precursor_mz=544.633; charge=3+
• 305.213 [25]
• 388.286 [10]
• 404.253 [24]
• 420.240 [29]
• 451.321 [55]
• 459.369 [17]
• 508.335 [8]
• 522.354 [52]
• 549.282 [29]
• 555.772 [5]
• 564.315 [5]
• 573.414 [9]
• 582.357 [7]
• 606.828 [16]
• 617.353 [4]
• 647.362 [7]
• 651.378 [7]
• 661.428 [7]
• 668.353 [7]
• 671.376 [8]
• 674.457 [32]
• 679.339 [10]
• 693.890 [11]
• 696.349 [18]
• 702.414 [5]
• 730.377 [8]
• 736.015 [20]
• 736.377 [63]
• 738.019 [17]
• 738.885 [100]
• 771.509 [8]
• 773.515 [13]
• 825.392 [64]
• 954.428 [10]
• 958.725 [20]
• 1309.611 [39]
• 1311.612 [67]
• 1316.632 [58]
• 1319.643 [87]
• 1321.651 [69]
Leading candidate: (tmtpro)-DEFEERAK(tmtpro) (almost certain)
Modified residues: a TMTpro tag on the N-terminus and a TMTpro tag on K8; Theoretical neutral mass: 1630.8812 Da; Backbone bonds with an ion: 7 of 7; Observed mass: 1630.877 Da
Annotated peaks: {"y1": 451.321, "y2": 522.354, "y4(2+)": 404.253, "y7(2+)": 606.828, "b1": 420.240, "b2": 549.282, "b3": 696.349, "b4": 825.392, "b5": 954.428, "b6(2+)": 555.772, "y3-NH3": 661.428, "a3": 668.353, "whole tag": 305.213}

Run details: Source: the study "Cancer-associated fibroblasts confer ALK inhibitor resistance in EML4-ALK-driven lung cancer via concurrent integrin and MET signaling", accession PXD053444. The sample analysed here came from Homo sapiens. Proteins were cut into peptides with trypsin. MS instrument: Q Exactive.